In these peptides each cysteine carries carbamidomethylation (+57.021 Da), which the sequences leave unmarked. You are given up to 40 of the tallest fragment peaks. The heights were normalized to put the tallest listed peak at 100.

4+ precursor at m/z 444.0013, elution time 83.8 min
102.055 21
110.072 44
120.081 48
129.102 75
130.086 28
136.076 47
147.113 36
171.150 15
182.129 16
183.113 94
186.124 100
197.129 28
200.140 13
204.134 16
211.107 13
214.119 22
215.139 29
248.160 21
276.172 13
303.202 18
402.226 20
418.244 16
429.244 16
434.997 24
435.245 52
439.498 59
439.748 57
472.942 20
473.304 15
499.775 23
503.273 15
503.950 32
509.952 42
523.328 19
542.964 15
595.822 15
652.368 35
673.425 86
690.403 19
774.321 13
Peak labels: {"147.113": "y1 +K", "248.160": "y2 +T", "523.328": "y4 +FK", "595.822": "y9++", "652.368": "y10++ +L", "435.245": "y10+++", "472.942": "y11+++ +I", "542.964": "b13+++", "129.102": "y1-H2O", "130.086": "y1-NH3", "211.107": "b2-NH3", "418.244": "b7-H2O++", "499.775": "b8-H2O++", "200.140": "a2", "439.498": "parent-H2O++++", "439.748": "parent-NH3++++", "276.172": "internal FK", "102.055": "imm(E)", "110.072": "imm(H)", "120.081": "imm(F)", "136.076": "imm(Y)"}
Candidates, best first: {"QVEILNRYPHFKTK": 0.90}
PTMs: none
Calculated monoisotopic mass: 1771.9733 Da
Mass error: +1.6 ppm
Bond coverage: 6 of 13

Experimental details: The sample was obtained from Homo sapiens. The sample: method: Q Exactive, LC-MS/MS. The proteins had been digested by trypsin. Acquired with HCD fragmentation.